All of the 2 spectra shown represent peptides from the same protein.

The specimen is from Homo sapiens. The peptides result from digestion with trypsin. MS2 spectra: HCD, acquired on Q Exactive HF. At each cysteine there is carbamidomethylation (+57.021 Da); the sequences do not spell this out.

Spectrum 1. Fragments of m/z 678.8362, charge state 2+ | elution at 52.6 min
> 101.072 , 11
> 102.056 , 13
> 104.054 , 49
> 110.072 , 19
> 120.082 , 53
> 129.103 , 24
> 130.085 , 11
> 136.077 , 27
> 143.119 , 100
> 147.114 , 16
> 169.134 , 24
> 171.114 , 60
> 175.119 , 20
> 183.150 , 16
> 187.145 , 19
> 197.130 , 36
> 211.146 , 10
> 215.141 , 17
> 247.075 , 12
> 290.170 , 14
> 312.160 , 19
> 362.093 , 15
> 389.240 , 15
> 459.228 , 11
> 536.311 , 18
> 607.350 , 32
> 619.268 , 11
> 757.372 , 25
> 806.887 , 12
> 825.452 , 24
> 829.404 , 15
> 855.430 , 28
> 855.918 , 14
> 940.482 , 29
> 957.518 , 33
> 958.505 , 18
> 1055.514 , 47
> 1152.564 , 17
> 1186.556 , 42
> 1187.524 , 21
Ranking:
* AVMDDFAAFVE[+14.0157]K | 90%
Ions assigned:
104.05: imm(M)
120.08: imm(F)
129.10: y1-H2O
130.09: y1-NH3
143.12: a2
147.11: y1
171.11: b2
247.08: int MD
290.17: y2
389.24: y3
536.31: y4
607.35: y5
825.45: y7
940.48: y8
1055.51: y9
1186.56: y10

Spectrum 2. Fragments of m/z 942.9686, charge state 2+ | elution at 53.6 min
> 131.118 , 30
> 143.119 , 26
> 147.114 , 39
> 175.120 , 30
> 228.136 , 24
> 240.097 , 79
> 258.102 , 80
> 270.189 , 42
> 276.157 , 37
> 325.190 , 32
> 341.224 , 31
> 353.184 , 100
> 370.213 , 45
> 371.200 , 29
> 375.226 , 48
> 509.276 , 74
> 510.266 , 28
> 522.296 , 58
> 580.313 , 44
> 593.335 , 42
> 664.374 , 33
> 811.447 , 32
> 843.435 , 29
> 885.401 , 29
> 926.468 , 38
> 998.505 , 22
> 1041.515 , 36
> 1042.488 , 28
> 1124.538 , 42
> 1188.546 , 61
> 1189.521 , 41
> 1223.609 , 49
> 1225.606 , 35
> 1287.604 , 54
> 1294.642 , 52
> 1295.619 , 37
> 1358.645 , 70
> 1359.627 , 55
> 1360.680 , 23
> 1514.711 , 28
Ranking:
* EQLK[+27.9949]AVM[+15.9949]DDFAAFVEK | 90%
Ions assigned:
147.11: y1
228.14: int K[+27.9949]A
240.10: b2-H2O
276.16: y2
341.22: int LK[+27.9949]A
353.18: b3-H2O
371.20: b3
375.23: y3
509.28: b4-H2O
510.27: b4-NH3
522.30: y4
580.31: b5-H2O
593.34: y5
664.37: y6
811.45: y7
926.47: y8
1041.52: y9
1124.54: y10-CH4SO
1188.55: y10
1223.61: y11-CH4SO
1287.60: y11
1294.64: y12-CH4SO
1358.65: y12
1514.71: y13

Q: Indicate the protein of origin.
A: Albumin (ALB, P02768).

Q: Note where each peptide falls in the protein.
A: EQLKAVMDDFAAFVEK (566-581), AVMDDFAAFVEK (570-581).

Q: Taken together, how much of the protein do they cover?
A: The peptides cover 16 of the 609 residues, i.e. 3%.